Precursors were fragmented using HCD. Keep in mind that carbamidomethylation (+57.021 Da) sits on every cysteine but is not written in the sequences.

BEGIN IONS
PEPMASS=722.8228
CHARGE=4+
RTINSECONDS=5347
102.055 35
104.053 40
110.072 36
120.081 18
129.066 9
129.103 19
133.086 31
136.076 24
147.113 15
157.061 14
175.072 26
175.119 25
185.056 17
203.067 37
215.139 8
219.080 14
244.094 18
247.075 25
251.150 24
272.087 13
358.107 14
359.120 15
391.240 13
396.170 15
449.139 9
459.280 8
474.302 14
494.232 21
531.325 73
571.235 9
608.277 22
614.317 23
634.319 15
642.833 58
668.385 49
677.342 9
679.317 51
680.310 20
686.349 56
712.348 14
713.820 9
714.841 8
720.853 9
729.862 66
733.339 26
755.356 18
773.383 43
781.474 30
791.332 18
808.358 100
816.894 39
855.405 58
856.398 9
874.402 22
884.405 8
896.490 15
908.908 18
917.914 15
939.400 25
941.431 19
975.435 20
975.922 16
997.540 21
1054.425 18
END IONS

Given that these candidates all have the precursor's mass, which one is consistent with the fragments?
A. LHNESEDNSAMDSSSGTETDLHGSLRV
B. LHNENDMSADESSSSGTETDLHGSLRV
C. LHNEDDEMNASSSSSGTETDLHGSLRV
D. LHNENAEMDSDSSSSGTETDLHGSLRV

D, LHNENAEMDSDSSSSGTETDLHGSLRV. The number of matched b and y ions is 15 for A, 16 for B, 16 for C and 24 for D.

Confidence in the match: 99%
Interpreted peaks: 474.302 = y_4, 531.325 = y_5, 668.385 = y_6, 781.474 = y_7, 391.240 = y_7++, 896.490 = y_8, 997.540 = y_9, 614.317 = y_11++, 642.833 = y_12++, 686.349 = y_13++, 729.862 = y_14++, 773.383 = y_15++, 816.894 = y_16++, 874.402 = y_17++, 917.914 = y_18++, 975.435 = y_19++, 251.150 = b_2, 494.232 = b_4, 608.277 = b_5, 679.317 = b_6, 808.358 = b_7, 939.400 = b_8, 1054.425 = b_9, 571.235 = b_10++, 634.319 = y_12-NH3++, 677.342 = y_13-H2O++, 720.853 = y_14-H2O++, 908.908 = y_18-H2O++, 791.332 = b_7-NH3, 396.170 = b_7-NH3++, 157.061 = internal-SS-H2O, 175.072 = internal-SS, 185.056 = internal-DS-H2O, 203.067 = internal-DS, 219.080 = internal-MD-CO, 244.094 = internal-NE, 247.075 = internal-MD, 102.055 = E immonium, 104.053 = M immonium, 110.072 = H immonium